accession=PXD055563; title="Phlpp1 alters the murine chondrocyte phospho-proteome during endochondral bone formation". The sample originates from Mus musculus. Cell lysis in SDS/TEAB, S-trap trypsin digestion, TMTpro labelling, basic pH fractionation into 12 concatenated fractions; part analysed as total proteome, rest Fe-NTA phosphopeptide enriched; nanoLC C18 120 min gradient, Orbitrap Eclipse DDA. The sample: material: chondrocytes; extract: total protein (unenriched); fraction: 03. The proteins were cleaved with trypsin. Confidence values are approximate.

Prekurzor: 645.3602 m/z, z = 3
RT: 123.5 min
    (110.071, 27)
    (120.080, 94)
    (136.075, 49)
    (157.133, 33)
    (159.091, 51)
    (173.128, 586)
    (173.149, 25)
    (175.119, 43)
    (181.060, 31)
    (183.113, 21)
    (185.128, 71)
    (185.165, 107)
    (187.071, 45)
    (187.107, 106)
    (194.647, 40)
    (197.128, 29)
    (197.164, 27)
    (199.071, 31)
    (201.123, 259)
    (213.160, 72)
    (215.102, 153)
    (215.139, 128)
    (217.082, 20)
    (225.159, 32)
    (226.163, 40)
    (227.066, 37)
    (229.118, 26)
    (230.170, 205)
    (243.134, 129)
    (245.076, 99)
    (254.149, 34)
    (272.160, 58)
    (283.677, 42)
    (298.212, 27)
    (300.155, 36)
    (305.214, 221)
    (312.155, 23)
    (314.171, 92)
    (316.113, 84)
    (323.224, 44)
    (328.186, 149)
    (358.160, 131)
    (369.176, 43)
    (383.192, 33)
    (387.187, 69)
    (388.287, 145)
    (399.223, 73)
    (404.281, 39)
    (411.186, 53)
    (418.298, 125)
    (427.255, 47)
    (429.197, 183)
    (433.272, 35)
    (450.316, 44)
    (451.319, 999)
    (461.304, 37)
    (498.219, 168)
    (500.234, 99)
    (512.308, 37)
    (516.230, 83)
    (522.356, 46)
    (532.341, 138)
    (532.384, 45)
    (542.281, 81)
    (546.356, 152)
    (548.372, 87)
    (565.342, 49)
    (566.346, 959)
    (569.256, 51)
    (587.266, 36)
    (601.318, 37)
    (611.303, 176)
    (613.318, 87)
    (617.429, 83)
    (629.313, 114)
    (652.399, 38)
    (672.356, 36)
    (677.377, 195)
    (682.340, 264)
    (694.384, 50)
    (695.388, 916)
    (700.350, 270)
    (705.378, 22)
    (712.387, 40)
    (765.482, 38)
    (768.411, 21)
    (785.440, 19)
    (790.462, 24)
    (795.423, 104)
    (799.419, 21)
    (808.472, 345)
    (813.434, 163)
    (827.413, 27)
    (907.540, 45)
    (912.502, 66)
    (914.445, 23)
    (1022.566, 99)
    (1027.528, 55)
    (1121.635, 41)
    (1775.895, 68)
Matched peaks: 451.32 [y1 +K[TMTpro]]; 226.16 [y1^2]; 566.35 [y2 +D]; 283.68 [y2^2]; 695.39 [y3 +E]; 808.47 [y4 +L]; 907.54 [y5 +V]; 1022.57 [y6 +D]; 1121.64 [y7 +V]; 201.12 [b2 +SL]; 272.16 [b3 +A]; 387.19 [b4 +D]; 516.23 [b5 +E]; 629.31 [b6 +L]; 700.35 [b7 +A]; 813.43 [b8 +L]; 912.50 [b9 +V]; 1027.53 [b10 +D]; 677.38 [y3-H2O]; 790.46 [y4-H2O]; 183.11 [b2-H2O]; 254.15 [b3-H2O]; 369.18 [b4-H2O]; 498.22 [b5-H2O]; 611.30 [b6-H2O]; 682.34 [b7-H2O]; 795.42 [b8-H2O]; 173.13 [a2]; 601.32 [a6]; 672.36 [a7]; 785.44 [a8]; 157.13 [int. LA-CO]; 185.13 [int. LA]; 185.17 [int. LV-CO]; 187.07 [int. AD]; 187.11 [int. VD-CO]; 213.16 [int. LV]; 215.10 [int. VD]; 215.14 [int. EL-CO]; 217.08 [int. DE-CO]; 227.07 [int. DE-H2O]; 243.13 [int. EL]; 245.08 [int. DE]; 298.21 [int. LAL]; 300.16 [int. LAD]; 314.17 [int. ELA]; 316.11 [int. ADE]; 328.19 [int. LVD]; 358.16 [int. DEL]; 399.22 [int. ALVD]; 427.26 [int. ELAL]; 429.20 [int. LADE]; 305.21 [intact tag]
Proposed peptide: SLADELALVDVLEDK[TMTpro]
Certainty: firm, 99%
Monoisotopic mass: 1933.0580 Da | Precursor error: +0.4 ppm | Intensity explained: 76% | Bonds covered: 13 of 14 | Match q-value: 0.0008 | From protein: L-lactate dehydrogenase B chain (Ldhb, P16125) | Protein's organism: Mus musculus | Precursor neutral mass: 1933.059 Da